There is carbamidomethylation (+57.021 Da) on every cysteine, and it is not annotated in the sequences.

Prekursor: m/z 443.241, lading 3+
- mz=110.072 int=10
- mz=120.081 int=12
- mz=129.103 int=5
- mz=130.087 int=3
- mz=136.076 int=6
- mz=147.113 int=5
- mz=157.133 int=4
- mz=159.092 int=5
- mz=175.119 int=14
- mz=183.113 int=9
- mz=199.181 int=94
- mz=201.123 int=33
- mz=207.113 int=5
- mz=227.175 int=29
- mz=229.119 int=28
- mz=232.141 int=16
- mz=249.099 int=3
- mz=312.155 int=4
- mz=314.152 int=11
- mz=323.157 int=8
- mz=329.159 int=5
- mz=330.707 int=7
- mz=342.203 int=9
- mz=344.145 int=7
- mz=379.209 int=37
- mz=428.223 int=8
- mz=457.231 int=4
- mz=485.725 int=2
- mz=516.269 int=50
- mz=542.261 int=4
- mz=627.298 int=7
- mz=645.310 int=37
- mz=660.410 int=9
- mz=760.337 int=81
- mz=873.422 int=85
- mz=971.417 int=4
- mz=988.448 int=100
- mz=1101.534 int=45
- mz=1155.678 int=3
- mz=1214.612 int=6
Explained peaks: 175.119 -> y1; 232.141 -> y2; 379.209 -> y3; 516.269 -> y4; 645.310 -> y5; 323.157 -> y5 2+; 760.337 -> y6; 873.422 -> y7; 988.448 -> y8; 1101.534 -> y9; 1214.612 -> y10; 227.175 -> b2; 627.298 -> y5-H2O; 314.152 -> y5-H2O 2+; 971.417 -> y8-NH3; 485.725 -> y8-H2O 2+; 542.261 -> y9-H2O 2+; 199.181 -> a2; 201.123 -> int LD-CO; 229.119 -> int LD; 342.203 -> int LLD; 344.145 -> int DLD; 457.231 -> int LDLD; 110.072 -> immonium H; 120.081 -> immonium F
What it could be: {"ILLDLDEHFGR": "90%"}
Chemical formula: C60H94N16O18
Calculated mass: 1326.6932 Da
Intensity explained: 90%
Bonds covered: 10 of 10
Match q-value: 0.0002
Measured neutral mass: 1326.701 Da
Residues whose order the peaks leave open: none

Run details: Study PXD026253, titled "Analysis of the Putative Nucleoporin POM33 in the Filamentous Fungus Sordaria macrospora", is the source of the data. organism=Sordaria macrospora. Mycelium grown 3 d in liquid BMM; anti-TagRFP-T immunoprecipitation on Protein G Dynabeads; SDS-PAGE, lanes cut into 4 pieces, tryptic in-gel digestion, C18 StageTips; nanoLC C18 94 min gradient, Q Exactive HF, top10 HCD DDA; MaxQuant LFQ. Experimental condition: material: mycelium; medium: biomalt maize medium (BMM), liquid; time: 3 days growth; extract: anti-TagRFP-T pulldown, in-gel tryptic digest. Protease for the digest: trypsin. Which instrument? Q Exactive HF. Multiply charged fragments may be listed at their singly charged m/z, since the data were charge-deconvoluted.